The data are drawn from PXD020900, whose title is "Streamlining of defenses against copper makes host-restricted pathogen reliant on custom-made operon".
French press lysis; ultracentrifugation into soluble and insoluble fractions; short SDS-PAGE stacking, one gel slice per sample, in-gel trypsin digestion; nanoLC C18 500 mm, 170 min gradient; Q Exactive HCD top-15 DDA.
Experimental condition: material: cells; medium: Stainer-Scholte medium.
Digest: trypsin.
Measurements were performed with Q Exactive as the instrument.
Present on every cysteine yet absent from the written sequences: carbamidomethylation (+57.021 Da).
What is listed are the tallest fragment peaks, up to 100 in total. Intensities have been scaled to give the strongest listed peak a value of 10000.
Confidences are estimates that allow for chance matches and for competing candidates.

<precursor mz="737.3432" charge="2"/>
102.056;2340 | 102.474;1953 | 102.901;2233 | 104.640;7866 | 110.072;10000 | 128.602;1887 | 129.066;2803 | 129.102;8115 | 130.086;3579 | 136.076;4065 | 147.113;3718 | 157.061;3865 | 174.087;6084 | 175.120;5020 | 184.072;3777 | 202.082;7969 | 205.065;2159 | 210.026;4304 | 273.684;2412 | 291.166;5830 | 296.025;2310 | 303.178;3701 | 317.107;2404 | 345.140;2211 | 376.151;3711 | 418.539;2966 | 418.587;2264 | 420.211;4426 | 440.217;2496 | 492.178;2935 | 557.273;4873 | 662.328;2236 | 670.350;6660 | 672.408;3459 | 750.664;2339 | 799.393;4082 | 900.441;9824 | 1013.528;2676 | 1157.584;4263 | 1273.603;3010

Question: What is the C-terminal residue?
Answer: The residue is lysine (K).

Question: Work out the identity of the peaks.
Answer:
102.056 immonium E
110.072 immonium H
129.102 y1-H2O
130.086 y1-NH3
147.113 y1
174.087 a2
184.072 b2-H2O
202.082 b2
291.166 y3
317.107 b3
420.211 y4
557.273 y5
670.350 y6
799.393 y7
900.441 y8
1013.528 y9
1157.584 y11

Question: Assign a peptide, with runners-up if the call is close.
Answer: NSDGSLTELHEGSK
Confidence: 0.99

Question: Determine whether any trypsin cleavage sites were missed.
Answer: It has none.

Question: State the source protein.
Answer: Type I secretion C-terminal target domain protein, VC_A0849 subclass family (L490_0941, A0ABR4RGS8), residues 20 to 33.

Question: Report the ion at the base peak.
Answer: m/z 110.072 is due to immonium H, that is, the immonium ion of histidine.